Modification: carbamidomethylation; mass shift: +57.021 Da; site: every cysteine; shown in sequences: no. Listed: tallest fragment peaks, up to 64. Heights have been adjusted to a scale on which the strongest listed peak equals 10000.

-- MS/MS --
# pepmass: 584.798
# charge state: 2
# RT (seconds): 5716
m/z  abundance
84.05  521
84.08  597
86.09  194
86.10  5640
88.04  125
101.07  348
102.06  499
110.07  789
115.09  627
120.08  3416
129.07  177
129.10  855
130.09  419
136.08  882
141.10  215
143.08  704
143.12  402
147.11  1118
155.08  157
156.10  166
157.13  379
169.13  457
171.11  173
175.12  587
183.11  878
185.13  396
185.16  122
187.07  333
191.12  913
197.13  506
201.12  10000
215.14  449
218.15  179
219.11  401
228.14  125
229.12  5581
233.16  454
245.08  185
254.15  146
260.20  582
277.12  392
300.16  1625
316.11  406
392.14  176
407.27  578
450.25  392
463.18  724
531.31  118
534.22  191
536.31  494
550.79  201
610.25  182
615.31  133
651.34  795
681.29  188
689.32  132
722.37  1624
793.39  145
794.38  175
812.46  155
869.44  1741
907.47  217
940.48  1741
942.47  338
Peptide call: DLAFADEFIK
How sure: 0.99
Alternative assignments: -
Modified residues: none
Molecular formula: C55H81N11O17
Bond coverage: 8 of 9
Protein match: Uncharacterized protein (Pden_1094, A1B108)
Location: 28-37
Species: Paracoccus denitrificans
Precursor neutral mass: 1167.581 Da
Order taken from the database: D1-L2
Matched peaks:
| m/z | ion |
|---|---|
| 147.11 | y(1)+ |
| 260.20 | y(2)+ |
| 407.27 | y(3)+ |
| 536.31 | y(4)+ |
| 651.34 | y(5)+ |
| 722.37 | y(6)+ |
| 869.44 | y(7)+ |
| 940.48 | y(8)+ |
| 229.12 | b(2)+ |
| 300.16 | b(3)+ |
| 129.10 | y(1)-H2O+ |
| 130.09 | y(1)-NH3+ |
| 88.04 | a(1)+ |
| 201.12 | a(2)+ |
| 157.13 | int(LA-CO) |
| 185.13 | int(LA) |
| 187.07 | int(AD) |
| 191.12 | int(AF-CO) |
| 219.11 | int(AF) |
| 245.08 | int(DE) |
| 277.12 | int(EF) |
| 316.11 | int(ADE) |
| 392.14 | int(DEF) |
| 463.18 | int(FADE) |
| 84.05 | imm. E-H2O |
| 84.08 | imm. K-NH3 |
| 86.10 | imm. L/I |
| 102.06 | imm. E |
| 120.08 | imm. F |

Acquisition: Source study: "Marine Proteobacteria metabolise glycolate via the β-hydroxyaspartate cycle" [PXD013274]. Species of origin: Paracoccus denitrificans PD1222. Experimental condition: strain: PD1222; material: cells; time: mid-exponential phase; extract: SDS lysate, tryptic peptides (SP3). Enzymatic digestion was performed using trypsin. Spectrometer: Q Exactive.